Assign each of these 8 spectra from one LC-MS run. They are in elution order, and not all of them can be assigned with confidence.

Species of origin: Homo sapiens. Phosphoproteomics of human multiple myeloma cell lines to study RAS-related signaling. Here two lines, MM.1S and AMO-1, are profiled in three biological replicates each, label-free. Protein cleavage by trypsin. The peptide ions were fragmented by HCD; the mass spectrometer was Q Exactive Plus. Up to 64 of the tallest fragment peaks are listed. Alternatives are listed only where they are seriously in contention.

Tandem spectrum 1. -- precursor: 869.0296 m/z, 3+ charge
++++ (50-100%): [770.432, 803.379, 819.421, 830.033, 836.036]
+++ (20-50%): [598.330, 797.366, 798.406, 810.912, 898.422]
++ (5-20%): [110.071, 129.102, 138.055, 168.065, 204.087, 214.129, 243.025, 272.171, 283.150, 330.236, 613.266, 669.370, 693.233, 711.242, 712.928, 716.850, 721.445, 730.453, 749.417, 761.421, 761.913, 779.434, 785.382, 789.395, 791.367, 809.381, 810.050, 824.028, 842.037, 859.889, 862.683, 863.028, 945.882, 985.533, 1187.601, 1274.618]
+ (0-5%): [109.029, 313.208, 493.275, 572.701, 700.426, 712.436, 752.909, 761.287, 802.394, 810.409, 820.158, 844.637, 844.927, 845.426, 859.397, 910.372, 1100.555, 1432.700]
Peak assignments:
272.17,y2
598.33,y5
669.37,y6
985.53,y9
493.28,y9^2
1100.56,y10
1187.60,y11
1274.62,y12
1432.70,y14
716.85,y14^2
785.38,y15^2
898.42,y17^2
214.13,b2
283.15,b3-H3PO4
711.24,b7-H3PO4
761.29,b15-H3PO4^2
836.04,precursor-H3PO4^3
862.68,precursor-H2O^3
863.03,precursor-NH3^3
110.07,imm H
Likeliest peptide: RGS[Phospho]SSSS[Phospho]PEHSASSDSTKAPQTPR picked at isotope +1
Est. probability: 30%
Also possible: RGSS[Phospho]SSS[Phospho]PEHSASSDSTKAPQTPR picked at isotope +1 - 10%; RGS[Phospho]S[Phospho]SSSPEHSASSDSTKAPQTPR picked at isotope +1 - 10%; RGS[Phospho]SS[Phospho]SSPEHSASSDSTKAPQTPR picked at isotope +1 - 10%
Same sequence; the site is what is uncertain.
Precursor neutral mass: 2604.067 Da (M+1 peak)

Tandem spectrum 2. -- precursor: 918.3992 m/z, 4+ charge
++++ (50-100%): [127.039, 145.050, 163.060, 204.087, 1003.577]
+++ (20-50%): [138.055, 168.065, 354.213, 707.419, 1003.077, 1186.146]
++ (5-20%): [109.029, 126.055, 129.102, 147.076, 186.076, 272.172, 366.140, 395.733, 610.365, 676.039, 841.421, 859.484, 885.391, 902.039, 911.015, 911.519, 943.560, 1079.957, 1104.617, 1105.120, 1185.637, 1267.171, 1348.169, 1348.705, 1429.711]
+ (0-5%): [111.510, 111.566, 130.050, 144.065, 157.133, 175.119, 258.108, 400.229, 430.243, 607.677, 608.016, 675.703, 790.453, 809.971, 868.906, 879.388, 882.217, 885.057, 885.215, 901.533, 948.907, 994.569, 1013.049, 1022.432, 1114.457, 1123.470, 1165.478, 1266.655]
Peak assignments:
175.12,y1
272.17,y2
400.23,y3
610.37,y5
707.42,y6
354.21,y6^2
948.91,b18^2
1022.43,b19^2
1079.96,b20^2
1123.47,b21^2
790.45,y7-H3PO4
395.73,y7-H3PO4^2
1114.46,b21-H2O^2
1165.48,b22-NH3^2
Likeliest peptide: KLNSSSSSSSNSSNEREDFDSTSSSSST[Phospho]PPLQPR picked at isotope +1
Est. probability: 80%
Precursor neutral mass: 3669.568 Da (M+1 peak)

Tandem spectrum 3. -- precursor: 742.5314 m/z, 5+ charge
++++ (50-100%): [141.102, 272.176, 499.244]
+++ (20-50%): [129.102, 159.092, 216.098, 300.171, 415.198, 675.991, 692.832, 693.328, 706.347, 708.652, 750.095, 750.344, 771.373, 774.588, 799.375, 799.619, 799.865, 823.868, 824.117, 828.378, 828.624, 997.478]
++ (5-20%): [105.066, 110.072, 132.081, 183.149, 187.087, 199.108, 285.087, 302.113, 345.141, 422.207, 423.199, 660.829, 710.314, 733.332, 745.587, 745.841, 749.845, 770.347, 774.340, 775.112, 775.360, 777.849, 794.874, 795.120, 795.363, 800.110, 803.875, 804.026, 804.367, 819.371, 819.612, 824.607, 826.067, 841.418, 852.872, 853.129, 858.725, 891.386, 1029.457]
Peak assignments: no assignments
Likeliest peptide: unidentified
Precursor neutral mass: 3707.621 Da

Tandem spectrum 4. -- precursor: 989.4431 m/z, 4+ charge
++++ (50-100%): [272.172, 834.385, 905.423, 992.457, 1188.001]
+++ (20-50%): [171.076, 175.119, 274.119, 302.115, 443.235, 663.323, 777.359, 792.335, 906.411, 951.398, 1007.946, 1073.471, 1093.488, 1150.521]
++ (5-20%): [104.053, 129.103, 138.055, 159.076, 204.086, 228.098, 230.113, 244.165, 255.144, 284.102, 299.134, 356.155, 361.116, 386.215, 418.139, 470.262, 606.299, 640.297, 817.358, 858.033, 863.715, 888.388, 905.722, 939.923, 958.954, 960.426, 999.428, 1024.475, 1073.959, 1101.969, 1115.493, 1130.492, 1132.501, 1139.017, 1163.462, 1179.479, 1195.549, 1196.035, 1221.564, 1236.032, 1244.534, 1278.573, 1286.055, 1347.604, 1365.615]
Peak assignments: no assignments
Likeliest peptide: no reliable match
Precursor neutral mass: 3953.743 Da

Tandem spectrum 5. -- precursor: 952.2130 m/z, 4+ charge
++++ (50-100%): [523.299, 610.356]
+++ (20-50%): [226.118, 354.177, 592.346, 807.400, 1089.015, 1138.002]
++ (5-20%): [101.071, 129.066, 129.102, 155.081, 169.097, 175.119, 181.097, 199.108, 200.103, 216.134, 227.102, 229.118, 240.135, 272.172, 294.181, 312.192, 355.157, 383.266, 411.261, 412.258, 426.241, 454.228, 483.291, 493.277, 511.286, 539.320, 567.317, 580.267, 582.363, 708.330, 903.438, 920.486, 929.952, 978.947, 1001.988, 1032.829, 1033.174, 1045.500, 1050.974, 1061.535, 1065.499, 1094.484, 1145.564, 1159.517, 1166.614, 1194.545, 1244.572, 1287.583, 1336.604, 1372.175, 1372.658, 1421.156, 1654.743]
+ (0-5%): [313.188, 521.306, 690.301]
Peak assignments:
175.12,y1
426.24,y4
523.30,y5
690.30,y6
1159.52,y11
580.27,y11^2
978.95,y19^2
1050.97,y21^2
1094.48,y22^2
1138.00,y23^2
1194.55,y24^2
1421.16,y28^2
1065.50,y31^3
129.07,b2
200.10,b3
511.29,b6
610.36,b7
1061.54,y11-H3PO4
929.95,y19-H3PO4^2
1001.99,y21-H3PO4^2
1045.50,y22-H3PO4^2
1089.02,y23-H3PO4^2
1145.56,y24-H3PO4^2
1372.18,y28-H3PO4^2
493.28,b6-H2O
592.35,b7-H2O
101.07,a2
483.29,a6
582.36,a7
155.08,internal PG
169.10,internal AP
181.10,internal PT-H2O
199.11,internal PT
226.12,internal PQ
227.10,internal PE
240.14,internal AAP
294.18,internal PTL-H2O
312.19,internal PTL
354.18,internal PQQ
411.26,internal PTLV
454.23,internal PEQV
567.32,internal PEQVL
708.33,internal PQQPEQ
Likeliest peptide: GAAPTLVPQQPEQVLSSGSPAASEARDPGVSES[Phospho]PPPGR picked at isotope +2
Est. probability: 80%
Also possible: GAAPTLVPQQPEQVLSSGSPAASEARDPGVS[Phospho]ESPPPGR picked at isotope +2 - 10%
Same sequence; the site is what is uncertain.
Precursor neutral mass: 3804.823 Da (M+2 peak)

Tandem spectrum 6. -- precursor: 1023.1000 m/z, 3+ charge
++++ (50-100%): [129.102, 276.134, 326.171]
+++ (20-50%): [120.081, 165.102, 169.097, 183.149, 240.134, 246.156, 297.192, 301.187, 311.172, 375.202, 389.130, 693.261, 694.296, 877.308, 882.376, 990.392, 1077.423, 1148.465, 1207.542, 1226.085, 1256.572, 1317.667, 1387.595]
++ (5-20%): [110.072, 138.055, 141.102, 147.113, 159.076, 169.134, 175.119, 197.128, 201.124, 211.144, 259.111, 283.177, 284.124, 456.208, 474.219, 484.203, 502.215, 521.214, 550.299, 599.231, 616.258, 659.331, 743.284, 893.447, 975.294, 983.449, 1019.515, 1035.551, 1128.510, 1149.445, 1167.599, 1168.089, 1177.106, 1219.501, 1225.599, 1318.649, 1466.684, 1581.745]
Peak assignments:
175.12,y1
246.16,y2
521.21,y4
693.26,y6
975.29,y8
743.28,y14^2
276.13,b2
375.20,b3
1128.51,b10
1256.57,b11
1581.75,b14
877.31,y8-H3PO4
990.39,y9-H3PO4
1077.42,y10-H3PO4
1148.47,y11-H3PO4
1219.50,y12-H3PO4
1387.60,y14-H3PO4
694.30,y14-H3PO4^2
259.11,b2-NH3
141.10,internal PA-CO
159.08,internal AS
169.10,internal PA
169.13,internal VP-CO
183.15,internal PL-CO
197.13,internal VP
201.12,internal SI
211.14,internal PL
240.13,internal PAA
284.12,internal DPA
311.17,internal PAAA
326.17,internal PLD
110.07,imm H
120.08,imm F
Likeliest peptide: FQVPTAHSEMQPLDPAAASIS[Phospho]DGDC[Carbamidomethyl]DAR picked at isotope +1
Est. probability: 99%
Modified residues: phosphorylation on S21 and carbamidomethylation on C25
Matched intensity: 61%
Bonds covered: 10 of 27
Precursor neutral mass: 3066.278 Da (M+1 peak)

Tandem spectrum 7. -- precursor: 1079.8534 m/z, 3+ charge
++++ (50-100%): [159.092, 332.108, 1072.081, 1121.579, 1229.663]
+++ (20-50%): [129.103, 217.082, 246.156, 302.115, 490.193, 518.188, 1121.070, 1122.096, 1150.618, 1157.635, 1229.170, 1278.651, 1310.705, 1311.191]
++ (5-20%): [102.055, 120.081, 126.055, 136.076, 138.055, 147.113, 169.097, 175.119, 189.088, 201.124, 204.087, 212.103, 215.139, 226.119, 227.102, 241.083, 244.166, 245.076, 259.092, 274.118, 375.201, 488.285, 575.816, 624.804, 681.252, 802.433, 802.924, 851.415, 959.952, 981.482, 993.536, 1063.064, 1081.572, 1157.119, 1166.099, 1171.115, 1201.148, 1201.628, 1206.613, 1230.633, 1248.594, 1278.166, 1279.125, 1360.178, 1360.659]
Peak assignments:
175.12,y1
246.16,y2
375.20,y3
488.29,y4
1248.59,y11
624.80,y11^2
851.42,y15^2
1121.07,y20^2
217.08,b2
332.11,b3
518.19,b4
681.25,b5
1150.62,y11-H3PO4
575.82,y11-H3PO4^2
802.43,y15-H3PO4^2
1072.08,y20-H3PO4^2
1229.17,y24-H3PO4^2
1310.71,y25-H3PO4^2
189.09,a2
490.19,a4
169.10,internal AP
215.14,internal LT
227.10,internal PE
245.08,internal ED
274.12,internal DW-CO
302.12,internal DW
102.06,imm E
136.08,imm Y
159.09,imm W
1121.58,y20^2 isotope
1229.66,y24-H3PO4^2 isotope
Likeliest peptide: SEDWYGSAVPLLTDRAPEPPT[Phospho]QVGTLEAR picked at isotope +2
Est. probability: 60%
Also possible: SEDWYGSAVPLLTDRAPEPPTQVGT[Phospho]LEAR picked at isotope +2 - 30%
Same sequence; the site is what is uncertain.
Precursor neutral mass: 3236.538 Da (M+2 peak)

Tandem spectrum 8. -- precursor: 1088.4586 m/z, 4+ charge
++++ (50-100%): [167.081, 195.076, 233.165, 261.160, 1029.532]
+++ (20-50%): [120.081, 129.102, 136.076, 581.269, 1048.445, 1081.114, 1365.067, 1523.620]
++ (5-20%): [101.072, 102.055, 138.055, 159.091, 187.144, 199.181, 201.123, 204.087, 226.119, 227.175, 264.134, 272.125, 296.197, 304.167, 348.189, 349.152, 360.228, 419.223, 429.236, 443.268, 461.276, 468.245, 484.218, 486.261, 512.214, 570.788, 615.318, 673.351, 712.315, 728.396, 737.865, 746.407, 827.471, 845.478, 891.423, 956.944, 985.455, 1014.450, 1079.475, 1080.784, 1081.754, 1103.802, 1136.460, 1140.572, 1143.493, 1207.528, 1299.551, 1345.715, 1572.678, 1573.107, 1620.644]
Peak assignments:
348.19,y3
419.22,y4
1029.53,y10
673.35,y13^2
737.87,y14^2
891.42,y16^2
956.94,y17^2
1014.45,y18^2
1143.49,y20^2
1207.53,y21^2
1081.11,y28^3
261.16,b2
360.23,b3
461.28,b4
746.41,b7
845.48,b8
129.10,y1-H2O
1299.55,y23-H3PO4^2
1365.07,y24-H3PO4^2
1523.62,y27-H3PO4^2
443.27,b4-H2O
728.40,b7-H2O
827.47,b8-H2O
233.17,a2
201.12,internal VT
272.13,internal DGV
429.24,internal VTLD
101.07,imm Q
102.06,imm E
120.08,imm F
136.08,imm Y
Likeliest peptide: FIVTLDGVPS[Phospho]PPGYMS[Phospho]DQEEDMC[Carbamidomethyl]FEGMKPVNQTAASNK picked at isotope +1
Est. probability: 95%
Modified residues: phosphorylation on S10, phosphorylation on S16 and carbamidomethylation on C23
Matched intensity: 55%
Bonds covered: 16 of 37
Precursor neutral mass: 4349.805 Da (M+1 peak)